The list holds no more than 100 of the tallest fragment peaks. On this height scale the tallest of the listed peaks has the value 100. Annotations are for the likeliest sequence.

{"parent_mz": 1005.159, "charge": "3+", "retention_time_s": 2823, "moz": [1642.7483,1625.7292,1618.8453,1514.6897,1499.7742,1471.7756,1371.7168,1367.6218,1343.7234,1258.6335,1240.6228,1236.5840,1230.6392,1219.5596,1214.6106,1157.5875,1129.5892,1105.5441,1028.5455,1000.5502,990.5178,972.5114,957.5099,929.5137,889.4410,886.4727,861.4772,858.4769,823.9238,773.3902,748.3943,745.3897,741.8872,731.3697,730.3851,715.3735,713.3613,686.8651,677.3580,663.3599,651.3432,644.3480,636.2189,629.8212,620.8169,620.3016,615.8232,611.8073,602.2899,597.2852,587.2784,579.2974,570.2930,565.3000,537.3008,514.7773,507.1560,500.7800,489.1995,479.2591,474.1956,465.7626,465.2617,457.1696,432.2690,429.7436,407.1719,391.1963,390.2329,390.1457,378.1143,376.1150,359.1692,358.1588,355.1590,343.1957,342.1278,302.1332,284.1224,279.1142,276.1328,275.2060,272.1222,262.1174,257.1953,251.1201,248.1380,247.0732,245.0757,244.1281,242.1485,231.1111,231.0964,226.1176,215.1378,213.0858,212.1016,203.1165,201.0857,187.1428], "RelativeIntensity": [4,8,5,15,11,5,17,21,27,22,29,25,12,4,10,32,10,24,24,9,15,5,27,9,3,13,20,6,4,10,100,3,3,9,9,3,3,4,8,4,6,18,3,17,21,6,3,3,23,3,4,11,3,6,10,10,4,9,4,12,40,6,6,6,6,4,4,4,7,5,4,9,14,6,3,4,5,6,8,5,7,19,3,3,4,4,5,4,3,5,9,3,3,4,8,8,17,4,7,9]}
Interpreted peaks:
m/z 275.2060: y2+ +KK
m/z 390.2329: y3+ +D
m/z 537.3008: y4+ +F
m/z 651.3432: y5+ +N
m/z 748.3943: y6+ +P
m/z 861.4772: y7+ +L
m/z 990.5178: y8+ +E
m/z 1105.5441: y9+ +D
m/z 1236.5840: y10+ +M
m/z 1367.6218: y11+ +M
m/z 1514.6897: y12+ +F
m/z 1642.7483: y13+ +Q
m/z 432.2690: b3+ +FKR
m/z 644.3480: b5+ +PD
m/z 773.3902: b6+ +E
m/z 886.4727: b7+ +L
m/z 957.5099: b8+ +A
m/z 479.2591: b8++
m/z 1028.5455: b9+ +A
m/z 514.7773: b9++
m/z 1157.5875: b10+ +E
m/z 579.2974: b10++
m/z 1258.6335: b11+ +T
m/z 629.8212: b11++
m/z 1371.7168: b12+ +I
m/z 1499.7742: b13+ +Q
m/z 823.9238: b14++ +F
m/z 889.4410: b15++ +M
m/z 257.1953: y2-H2O+
m/z 730.3851: y6-H2O+
m/z 731.3697: y6-NH3+
m/z 972.5114: y8-H2O+
m/z 1219.5596: y10-NH3+
m/z 1625.7292: y13-NH3+
m/z 570.2930: b10-H2O++
m/z 1240.6228: b11-H2O+
m/z 620.8169: b11-H2O++
m/z 677.3580: b12-H2O++
m/z 745.3897: a6+
m/z 858.4769: a7+
m/z 929.5137: a8+
m/z 1000.5502: a9+
m/z 1129.5892: a10+
m/z 1230.6392: a11+
m/z 1343.7234: a12+
m/z 1471.7756: a13+
m/z 187.1428: internal-TI-CO
m/z 201.0857: internal-AE
m/z 212.1016: internal-PN
m/z 213.0858: internal-PD
m/z 215.1378: internal-TI
m/z 231.0964: internal-ET
m/z 242.1485: internal-IQ
m/z 244.1281: internal-DK
m/z 245.0757: internal-DE
m/z 247.0732: internal-MD
m/z 248.1380: internal-QF-CO
m/z 251.1201: internal-FM-CO
m/z 262.1174: internal-NF
m/z 272.1222: internal-AAE
m/z 276.1328: internal-QF
m/z 279.1142: internal-FM
m/z 284.1224: internal-AET-H2O
m/z 302.1332: internal-AET
m/z 342.1278: internal-PDE
m/z 343.1957: internal-TIQ
m/z 358.1588: internal-DEL
m/z 359.1692: internal-PNF
m/z 376.1150: internal-MDE
m/z 378.1143: internal-MMD
m/z 391.1963: internal-FDK
m/z 407.1719: internal-QFM
m/z 474.1956: internal-PNFD
m/z 489.1995: internal-MDEL
m/z 507.1560: internal-MMDE
m/z 597.2852: internal-PDELAA
m/z 602.2899: internal-PNFDK
Possible identities: {"FKRPDELAAETIQFMMDELPNFDKK": "near certain"}
Modified residues: none; Molecular formula: C135H209N33O41S2; Backbone bonds with an ion: 20 of 24; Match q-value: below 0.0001; Protein: acetyl-CoA C-acyltransferase (Fjoh_4755, A5FAL9); Protein's organism: Flavobacterium johnsoniae; Order not fixed by the main ion series: F1-R3, P4-D5

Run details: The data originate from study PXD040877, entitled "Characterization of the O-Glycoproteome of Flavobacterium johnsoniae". The sample derives from Flavobacterium johnsoniae UW101. Sample conditions: strain: UW101; material: soluble fraction; extract: SDS-PAGE gel bands, trypsin digest. Enzyme: trypsin. Recorded on Orbitrap Fusion Lumos.